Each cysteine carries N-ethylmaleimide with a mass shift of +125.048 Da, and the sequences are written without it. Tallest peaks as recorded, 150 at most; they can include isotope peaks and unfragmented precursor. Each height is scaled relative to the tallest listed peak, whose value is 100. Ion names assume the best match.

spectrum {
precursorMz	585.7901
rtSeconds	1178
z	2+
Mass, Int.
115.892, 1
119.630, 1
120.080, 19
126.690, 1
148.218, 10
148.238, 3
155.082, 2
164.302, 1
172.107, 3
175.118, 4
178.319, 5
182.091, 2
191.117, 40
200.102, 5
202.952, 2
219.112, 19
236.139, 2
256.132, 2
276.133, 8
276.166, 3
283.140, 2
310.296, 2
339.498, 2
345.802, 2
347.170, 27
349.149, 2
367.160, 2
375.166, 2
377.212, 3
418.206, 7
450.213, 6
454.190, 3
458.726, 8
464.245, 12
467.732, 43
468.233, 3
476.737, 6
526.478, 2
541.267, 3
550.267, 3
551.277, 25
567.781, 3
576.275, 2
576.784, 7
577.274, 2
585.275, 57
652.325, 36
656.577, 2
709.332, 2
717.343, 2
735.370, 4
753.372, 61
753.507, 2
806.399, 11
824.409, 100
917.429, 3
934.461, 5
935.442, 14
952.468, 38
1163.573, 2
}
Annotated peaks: 175.12 y(1)+, 276.17 y(2)+, 377.21 y(3)+, 464.25 y(4)+, 551.28 y(5)+, 652.33 y(6)+, 753.37 y(7)+, 824.41 y(8)+, 952.47 y(9)+, 476.74 y(9)++, 550.27 y(10)++, 219.11 b(2)+, 347.17 b(3)+, 418.21 b(4)+, 806.40 y(8)-H2O+, 934.46 y(9)-H2O+, 935.44 y(9)-NH3+, 467.73 y(9)-H2O++, 541.27 y(10)-H2O++, 191.12 a(2)+, 576.78 precursor-H2O++, 577.27 precursor-NH3++, 172.11 internal-QA-CO, 200.10 internal-QA, 276.13 internal-FQ, 120.08 immonium F, 468.23 y(9)-H2O++ isotope
Top candidate: AFQATTSSTTR
Certainty: confident, 99%
Formula: C48H79N15O19; Intensity explained: 78%; Bonds covered: 10 of 10; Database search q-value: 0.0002; Precursor neutral mass: 1169.566 Da; Residues the ladder does not order: none

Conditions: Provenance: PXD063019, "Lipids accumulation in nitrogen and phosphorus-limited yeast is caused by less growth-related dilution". The study covers Yarrowia lipolytica and Rhodotorula toruloides. Sample conditions: strain: IFO0880; material: cells; method: label-free data-dependent acquisition, Orbitrap Fusion Lumos. Peptides were produced with trypsin as the protease. Note that fragmentation was by HCD.